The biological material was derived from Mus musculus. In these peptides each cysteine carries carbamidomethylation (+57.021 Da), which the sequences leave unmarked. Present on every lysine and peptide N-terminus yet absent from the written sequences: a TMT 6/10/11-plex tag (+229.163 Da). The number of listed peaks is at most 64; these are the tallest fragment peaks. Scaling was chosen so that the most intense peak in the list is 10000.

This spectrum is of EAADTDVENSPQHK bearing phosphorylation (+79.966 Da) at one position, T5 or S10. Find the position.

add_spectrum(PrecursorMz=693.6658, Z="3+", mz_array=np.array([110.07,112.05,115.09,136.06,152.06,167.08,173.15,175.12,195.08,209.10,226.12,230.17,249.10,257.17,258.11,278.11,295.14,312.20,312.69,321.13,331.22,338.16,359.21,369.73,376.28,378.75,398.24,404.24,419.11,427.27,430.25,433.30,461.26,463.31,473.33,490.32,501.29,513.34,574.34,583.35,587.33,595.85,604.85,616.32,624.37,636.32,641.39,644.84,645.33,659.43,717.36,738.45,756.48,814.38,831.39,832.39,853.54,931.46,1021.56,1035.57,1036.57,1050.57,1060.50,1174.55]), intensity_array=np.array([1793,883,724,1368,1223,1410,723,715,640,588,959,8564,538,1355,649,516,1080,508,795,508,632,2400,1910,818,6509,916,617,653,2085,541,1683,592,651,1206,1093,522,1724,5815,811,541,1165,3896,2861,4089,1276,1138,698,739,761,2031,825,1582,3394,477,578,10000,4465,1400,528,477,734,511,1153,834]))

Compatible with b6+ at 832.39, b7+ at 931.46 and b8+ at 1060.50: S10. Not compatible: T5. The modification is on S10: EAADTDVENS[Phospho]PQHK.

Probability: 99%
Ions assigned:
imm H	110.07
int(PQ)	226.12
whole tag	230.17
y2++	257.17
int(AAD)	258.11
y3-NH3++	312.69
a1+	331.22
b1+	359.21
y4++	369.73
y1+	376.28
y5-H3PO4++	404.24
b2+	430.25
y6-H3PO4++	461.26
b3+	501.29
y2+	513.34
b4+	616.32
y3-NH3+	624.37
y3+	641.39
b5+	717.36
y4+	738.45
b6-H2O+	814.38
b6+	832.39
b7+	931.46
b8+	1060.50
b9+	1174.55